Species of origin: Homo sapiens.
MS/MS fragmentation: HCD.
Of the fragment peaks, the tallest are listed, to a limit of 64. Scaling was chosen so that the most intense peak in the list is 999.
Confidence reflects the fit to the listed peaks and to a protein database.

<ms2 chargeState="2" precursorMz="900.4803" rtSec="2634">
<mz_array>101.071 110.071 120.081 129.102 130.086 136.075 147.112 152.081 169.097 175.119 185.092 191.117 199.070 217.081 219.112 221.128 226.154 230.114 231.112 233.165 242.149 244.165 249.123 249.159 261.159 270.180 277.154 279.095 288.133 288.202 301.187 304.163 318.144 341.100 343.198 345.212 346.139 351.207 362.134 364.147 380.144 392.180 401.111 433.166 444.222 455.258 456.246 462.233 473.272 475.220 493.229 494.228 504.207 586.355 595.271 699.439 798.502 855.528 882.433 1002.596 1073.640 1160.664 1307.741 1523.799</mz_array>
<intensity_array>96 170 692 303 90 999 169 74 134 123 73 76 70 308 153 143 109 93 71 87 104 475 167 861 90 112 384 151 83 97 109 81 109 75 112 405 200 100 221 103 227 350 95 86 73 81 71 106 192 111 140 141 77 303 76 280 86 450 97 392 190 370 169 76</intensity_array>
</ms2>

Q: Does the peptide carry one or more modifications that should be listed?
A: Modifications to report: none.

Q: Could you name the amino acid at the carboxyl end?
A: K, that is, lysine.

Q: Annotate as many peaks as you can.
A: 136.075 Imm-Y, 249.159 a2, 120.081 Imm-F, 244.165 y2, 855.528 y8, 345.212 y3, 1002.596 y9, 277.154 b2, 1160.664 y11, 392.180 b3, 217.081 int. DT, 129.102 y1-H2O, 586.355 y5, 699.439 y6, 380.144 int. YDT, 362.134 int. YDT-H2O, 346.139 int. DTF-H2O, 473.272 y4, 1073.640 y10, 1307.741 y12, 147.112 y1, 249.123 int. TF, 219.112 int. AF, 279.095 int. YD, 221.128 int. TF-CO, 493.229 b4, 270.180 int. GVI, 343.198 int. LQT, 475.220 b4-H2O, 226.154 y2-H2O, 242.149 int. LQ, 364.147 int. DTF, 101.071 Imm-Q, 230.114 int. QT, 130.086 y1-NH3, 798.502 y7, 304.163 int. FGV, 455.258 y4-H2O, 1523.799 y14, 191.117 int. AF-CO, 231.112 int. TF-H2O, 456.246 y4-NH3, 199.070 int. DT-H2O

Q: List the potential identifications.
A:
- LYDTFSAFGVILQTPK, 99%

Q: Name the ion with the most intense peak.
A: The annotation at m/z 136.075 is Imm-Y, which stands for the immonium ion of tyrosine.